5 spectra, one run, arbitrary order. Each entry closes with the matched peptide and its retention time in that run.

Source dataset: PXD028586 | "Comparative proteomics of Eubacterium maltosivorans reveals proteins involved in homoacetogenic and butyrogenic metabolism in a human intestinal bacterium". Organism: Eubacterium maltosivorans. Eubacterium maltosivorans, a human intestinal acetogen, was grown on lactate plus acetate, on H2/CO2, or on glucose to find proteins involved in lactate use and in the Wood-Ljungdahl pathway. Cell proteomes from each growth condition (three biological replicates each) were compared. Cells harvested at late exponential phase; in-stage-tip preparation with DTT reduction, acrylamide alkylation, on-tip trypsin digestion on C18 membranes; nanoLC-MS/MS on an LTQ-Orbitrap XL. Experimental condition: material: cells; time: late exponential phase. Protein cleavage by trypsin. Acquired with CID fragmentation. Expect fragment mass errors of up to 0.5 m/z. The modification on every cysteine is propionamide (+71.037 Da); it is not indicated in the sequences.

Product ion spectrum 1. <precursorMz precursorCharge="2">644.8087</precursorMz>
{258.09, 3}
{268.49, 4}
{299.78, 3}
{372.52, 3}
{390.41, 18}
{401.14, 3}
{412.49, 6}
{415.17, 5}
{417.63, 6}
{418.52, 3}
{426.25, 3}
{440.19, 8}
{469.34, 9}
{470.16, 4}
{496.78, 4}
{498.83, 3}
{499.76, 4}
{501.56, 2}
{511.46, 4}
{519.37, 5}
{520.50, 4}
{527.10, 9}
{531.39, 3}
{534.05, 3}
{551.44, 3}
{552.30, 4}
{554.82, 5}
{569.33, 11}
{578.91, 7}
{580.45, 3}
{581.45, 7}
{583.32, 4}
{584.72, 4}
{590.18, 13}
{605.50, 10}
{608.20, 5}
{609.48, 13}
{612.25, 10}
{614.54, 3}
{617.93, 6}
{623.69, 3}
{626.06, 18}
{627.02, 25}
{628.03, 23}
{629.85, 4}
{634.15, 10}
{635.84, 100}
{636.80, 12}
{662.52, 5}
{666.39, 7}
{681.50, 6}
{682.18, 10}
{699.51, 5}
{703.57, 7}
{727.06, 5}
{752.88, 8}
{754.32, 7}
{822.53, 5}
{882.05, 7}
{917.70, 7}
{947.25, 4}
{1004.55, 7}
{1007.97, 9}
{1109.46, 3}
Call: QGVGDELAEGSAR (prob. 99%)
Assigned peaks: 390.41 is y4, 440.19 is b5-17, 519.37 is y5, 569.33 is b6-17, 590.18 is y6, 635.84 is parent-18^2, 681.50 is b7-18, 699.51 is b7, 703.57 is y7, 1004.55 is y10
Retention time: 28.3 min

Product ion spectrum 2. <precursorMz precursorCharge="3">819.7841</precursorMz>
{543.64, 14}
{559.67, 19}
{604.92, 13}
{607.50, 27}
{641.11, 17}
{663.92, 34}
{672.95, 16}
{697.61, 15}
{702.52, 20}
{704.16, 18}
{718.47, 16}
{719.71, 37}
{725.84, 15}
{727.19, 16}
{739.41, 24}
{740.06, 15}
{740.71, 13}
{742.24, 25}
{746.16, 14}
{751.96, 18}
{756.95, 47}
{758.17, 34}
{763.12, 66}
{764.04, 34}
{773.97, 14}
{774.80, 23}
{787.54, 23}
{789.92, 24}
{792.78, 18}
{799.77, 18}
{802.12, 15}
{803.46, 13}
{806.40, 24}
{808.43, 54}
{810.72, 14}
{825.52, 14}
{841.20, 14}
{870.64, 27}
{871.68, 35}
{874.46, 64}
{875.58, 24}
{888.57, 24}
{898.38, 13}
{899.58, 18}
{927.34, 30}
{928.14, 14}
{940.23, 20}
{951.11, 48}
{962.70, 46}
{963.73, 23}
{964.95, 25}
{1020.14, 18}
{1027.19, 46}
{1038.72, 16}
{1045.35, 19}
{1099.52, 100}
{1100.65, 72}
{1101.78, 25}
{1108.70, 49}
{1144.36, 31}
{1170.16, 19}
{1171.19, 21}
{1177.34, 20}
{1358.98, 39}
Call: VAAYEAIVKGENIPKPGIPESFK (prob. 99%)
Assigned peaks: 607.50 is y5, 663.92 is y12^2, 702.52 is y6-18, 718.47 is b7, 719.71 is b14-18^2 or y13-18^2, 756.95 is y14^2, 763.12 is y21^3, 792.78 is b15^2, 841.20 is b16^2, 870.64 is y16^2, 874.46 is y8, 875.58 is y8 isotope, 927.34 is y17^2, 962.70 is y18^2, 1027.19 is y19^2, 1099.52 is y10, 1100.65 is y10 isotope, 1108.70 is y20^2, 1144.36 is y21^2, 1358.98 is b13
Retention time: 99.2 min

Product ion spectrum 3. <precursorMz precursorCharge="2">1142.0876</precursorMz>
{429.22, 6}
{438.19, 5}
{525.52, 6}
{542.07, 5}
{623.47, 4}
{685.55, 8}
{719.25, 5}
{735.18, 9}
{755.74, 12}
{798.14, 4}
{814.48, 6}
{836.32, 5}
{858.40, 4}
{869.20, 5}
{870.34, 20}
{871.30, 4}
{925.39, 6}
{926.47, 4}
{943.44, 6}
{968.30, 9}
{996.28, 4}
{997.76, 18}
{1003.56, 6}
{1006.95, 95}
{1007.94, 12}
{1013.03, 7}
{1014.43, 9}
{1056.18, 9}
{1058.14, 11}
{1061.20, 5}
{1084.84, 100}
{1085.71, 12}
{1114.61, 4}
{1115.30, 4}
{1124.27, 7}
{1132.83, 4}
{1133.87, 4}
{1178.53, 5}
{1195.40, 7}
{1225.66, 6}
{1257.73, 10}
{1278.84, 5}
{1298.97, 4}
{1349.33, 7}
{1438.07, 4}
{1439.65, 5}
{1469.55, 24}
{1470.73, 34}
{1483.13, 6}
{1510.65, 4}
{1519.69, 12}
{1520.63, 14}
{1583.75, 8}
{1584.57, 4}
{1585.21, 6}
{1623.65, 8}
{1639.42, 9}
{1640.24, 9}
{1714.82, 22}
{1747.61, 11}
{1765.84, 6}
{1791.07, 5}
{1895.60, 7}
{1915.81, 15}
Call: DGVPSIMNPDDKAGLEAALELK (prob. 90%)
Assigned peaks: 438.19 is b5-18, 735.18 is y14^2, 755.74 is b15^2, 814.48 is b8, 925.39 is y9-18, 943.44 is y9, 1006.95 is y19^2, 1014.43 is y10, 1056.18 is y20^2, 1084.84 is y21^2, 1124.27 is b11-17, 1257.73 is y12, 1469.55 is y14, 1510.65 is b15, 1583.75 is y15, 1584.57 is y15 isotope, 1639.42 is b16, 1640.24 is b16 isotope, 1714.82 is y16
Retention time: 113.0 min

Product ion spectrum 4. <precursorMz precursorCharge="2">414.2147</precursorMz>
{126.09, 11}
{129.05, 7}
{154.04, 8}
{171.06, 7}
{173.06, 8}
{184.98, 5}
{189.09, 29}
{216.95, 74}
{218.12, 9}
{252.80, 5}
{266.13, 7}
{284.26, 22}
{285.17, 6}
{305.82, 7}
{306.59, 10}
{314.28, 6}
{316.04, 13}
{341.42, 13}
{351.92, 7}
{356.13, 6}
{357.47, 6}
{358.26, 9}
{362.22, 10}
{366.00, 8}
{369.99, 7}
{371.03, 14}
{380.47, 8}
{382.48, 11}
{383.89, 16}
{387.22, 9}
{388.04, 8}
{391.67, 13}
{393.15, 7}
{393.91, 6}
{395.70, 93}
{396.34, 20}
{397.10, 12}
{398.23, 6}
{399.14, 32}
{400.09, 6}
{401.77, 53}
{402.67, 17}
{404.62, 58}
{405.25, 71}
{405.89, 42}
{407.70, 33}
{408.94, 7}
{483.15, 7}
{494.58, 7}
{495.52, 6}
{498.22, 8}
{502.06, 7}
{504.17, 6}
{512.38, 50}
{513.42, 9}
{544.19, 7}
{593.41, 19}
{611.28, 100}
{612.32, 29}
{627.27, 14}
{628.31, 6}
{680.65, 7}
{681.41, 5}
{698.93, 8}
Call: SEVLDHK (prob. 99%)
Assigned peaks: 129.05 is y1-18, 189.09 is a2, 216.95 is b2, 266.13 is y2-18, 284.26 is y2, 316.04 is b3, 399.14 is y3, 400.09 is y3 isotope, 405.25 is parent-18^2, 512.38 is y4, 513.42 is y4 isotope, 544.19 is b5, 611.28 is y5, 612.32 is y5 isotope
Retention time: 6.6 min

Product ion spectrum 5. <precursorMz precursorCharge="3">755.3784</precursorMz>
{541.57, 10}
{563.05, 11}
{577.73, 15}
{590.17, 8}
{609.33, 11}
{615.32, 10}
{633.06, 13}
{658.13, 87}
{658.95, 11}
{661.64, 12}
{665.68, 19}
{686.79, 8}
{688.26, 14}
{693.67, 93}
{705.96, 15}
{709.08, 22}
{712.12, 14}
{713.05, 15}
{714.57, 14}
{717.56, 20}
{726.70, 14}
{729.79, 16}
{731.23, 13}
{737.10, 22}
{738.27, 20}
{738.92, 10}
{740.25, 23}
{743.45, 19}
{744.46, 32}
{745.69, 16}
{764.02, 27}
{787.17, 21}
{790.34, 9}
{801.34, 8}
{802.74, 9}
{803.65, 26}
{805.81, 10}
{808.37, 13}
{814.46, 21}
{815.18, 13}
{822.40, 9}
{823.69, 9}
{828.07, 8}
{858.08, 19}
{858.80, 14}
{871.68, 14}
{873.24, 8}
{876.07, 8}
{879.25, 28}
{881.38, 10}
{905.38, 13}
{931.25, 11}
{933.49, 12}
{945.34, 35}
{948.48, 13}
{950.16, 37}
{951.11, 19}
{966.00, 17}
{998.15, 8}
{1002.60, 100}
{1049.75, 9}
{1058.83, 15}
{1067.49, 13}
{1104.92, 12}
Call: MEDCSELAPLHNPANLIGIR (prob. 99%)
Assigned peaks: 658.13 is y12^2, 693.67 is y13^2, 790.34 is b14^2, 814.46 is y15^2, 858.08 is y16^2, 879.25 is b7, 945.34 is y17^2, 950.16 is b8, 951.11 is b8 isotope, 1002.60 is y18^2
Retention time: 107.3 min